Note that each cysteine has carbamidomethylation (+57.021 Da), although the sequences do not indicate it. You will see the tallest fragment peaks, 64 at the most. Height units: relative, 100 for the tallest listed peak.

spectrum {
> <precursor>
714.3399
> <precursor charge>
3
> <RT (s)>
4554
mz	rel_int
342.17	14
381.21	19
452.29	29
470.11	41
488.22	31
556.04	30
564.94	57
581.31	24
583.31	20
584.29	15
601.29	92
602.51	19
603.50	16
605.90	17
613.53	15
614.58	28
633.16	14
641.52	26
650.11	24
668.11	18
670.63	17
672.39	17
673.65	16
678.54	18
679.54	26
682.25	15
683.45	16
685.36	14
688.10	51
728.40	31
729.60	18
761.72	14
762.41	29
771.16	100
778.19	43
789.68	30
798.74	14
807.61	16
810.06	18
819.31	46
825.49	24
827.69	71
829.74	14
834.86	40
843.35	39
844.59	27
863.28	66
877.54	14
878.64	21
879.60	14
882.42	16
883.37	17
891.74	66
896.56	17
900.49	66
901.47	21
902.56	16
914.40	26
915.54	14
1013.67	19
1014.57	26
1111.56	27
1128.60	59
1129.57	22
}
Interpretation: [+27.9949]-TTEQLIEAVNNGDFEAYAK
Estimated probability: 35%
Next best: T[+27.9949]TEQLIEAVNNGDFEAYAK, 25%; TT[+27.9949]EQLIEAVNNGDFEAYAK, 25%
Localization is not certain.
Precursor neutral mass: 2139.998 Da
Fragment matches, assuming the first:
b3-H2O 342.17
y3 381.21
y4 452.29
b4 488.22
y10²⁺ 564.94
y5 581.31
b5-H2O 583.31
b5 601.29
y11²⁺ 614.58
y12²⁺ or b12²⁺ 650.11
y6 728.40
y6 isotope 729.60
y14²⁺ 771.16
b7-H2O or y7-H2O 825.49
y15²⁺ 827.69
y7 or b7 843.35
y8-H2O or y16-H2O²⁺ 882.42
y16²⁺ 891.74
y8 900.49
y8 isotope 901.47
b8 914.40
b8 isotope 915.54
b9 1013.67
y9 1014.57
y10 1128.60
y10 isotope 1129.57

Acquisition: The study covers Mus musculus and Rattus norvegicus. Recorded for this sample: material: brain membrane fraction; treatment: affinity purification with anti-GBRA1; method: Orbitrap Elite, CID top10. Cleaved with trypsin. The fragment scans are low resolution (about ±0.5 m/z).